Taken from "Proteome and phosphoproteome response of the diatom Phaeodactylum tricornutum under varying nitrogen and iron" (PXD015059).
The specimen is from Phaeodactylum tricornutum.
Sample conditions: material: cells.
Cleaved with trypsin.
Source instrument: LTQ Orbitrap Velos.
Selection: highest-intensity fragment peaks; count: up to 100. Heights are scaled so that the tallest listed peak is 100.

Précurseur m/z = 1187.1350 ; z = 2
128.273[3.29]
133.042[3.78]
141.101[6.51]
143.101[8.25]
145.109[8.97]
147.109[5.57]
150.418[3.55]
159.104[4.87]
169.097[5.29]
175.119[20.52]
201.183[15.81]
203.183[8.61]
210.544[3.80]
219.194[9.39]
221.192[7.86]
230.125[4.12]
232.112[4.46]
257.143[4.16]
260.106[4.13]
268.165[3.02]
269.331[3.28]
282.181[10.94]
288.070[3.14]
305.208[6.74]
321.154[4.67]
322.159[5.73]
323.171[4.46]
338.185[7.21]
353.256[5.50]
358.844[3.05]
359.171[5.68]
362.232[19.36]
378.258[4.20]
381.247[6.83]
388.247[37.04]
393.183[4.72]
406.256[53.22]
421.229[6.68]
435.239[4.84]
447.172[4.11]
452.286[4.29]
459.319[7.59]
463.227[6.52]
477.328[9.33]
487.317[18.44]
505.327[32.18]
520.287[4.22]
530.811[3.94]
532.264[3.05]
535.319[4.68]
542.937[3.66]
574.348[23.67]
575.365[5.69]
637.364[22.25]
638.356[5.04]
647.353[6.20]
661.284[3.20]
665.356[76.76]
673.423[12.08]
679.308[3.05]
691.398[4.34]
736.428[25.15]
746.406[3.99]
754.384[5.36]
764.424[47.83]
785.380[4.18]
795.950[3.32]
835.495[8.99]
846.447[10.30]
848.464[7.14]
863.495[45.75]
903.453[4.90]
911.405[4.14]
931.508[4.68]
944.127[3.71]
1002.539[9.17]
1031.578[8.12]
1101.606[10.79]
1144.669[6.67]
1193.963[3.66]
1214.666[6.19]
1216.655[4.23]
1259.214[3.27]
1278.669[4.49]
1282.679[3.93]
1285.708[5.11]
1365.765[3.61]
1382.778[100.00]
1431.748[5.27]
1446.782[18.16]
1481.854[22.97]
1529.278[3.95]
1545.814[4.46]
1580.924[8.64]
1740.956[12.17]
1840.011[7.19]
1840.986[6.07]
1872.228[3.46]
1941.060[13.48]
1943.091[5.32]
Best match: [iTRAQ8plex]-TVC[Carbamidomethyl]VVPAIVAM[Oxidation]ASGIM[Oxidation]VYR
Match probability: 0.99
Could also be: -
Mods: an iTRAQ 8-plex tag on the N-terminus, carbamidomethylation on C3, oxidation on M11 and oxidation on M16 | Chemical formula: C97[13C]7H177N26[15N]O29S3 | Calculated monoisotopic mass: 2372.2573 Da | Matched intensity: 44% | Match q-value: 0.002 | Protein: Nitrate/nitrite transporter (PTTT1_LOCUS48196, A0A8J9X9F9) | Location: 200-218 | Precursor neutral mass: 2372.255 Da
Ions assigned: b3 at 665.356 | b1 at 406.256 | b4 at 764.424 | b5 at 863.495 | b2 at 505.327 | a4 at 736.428 | a3 at 637.364 | y1 at 175.119 | b2-18 at 487.317 | int PAI at 282.181 | y16-17(2+) at 846.447 | a2 at 477.328 | a5 at 835.495 | b7 at 1031.578 | y2 at 338.185 | y8-64 at 848.464 | int VPAI at 381.247 | b8 at 1144.669 | b3-18 at 647.353 | int VC[Carbamidomethyl]V at 359.171 | y6 at 754.384 | y2-17 at 321.154 | int PAIVA at 452.286 | y4-64 at 520.287 | a1 at 378.258 | b4-18 at 746.406 | imm. C(cam) at 133.042 | int VPA at 268.165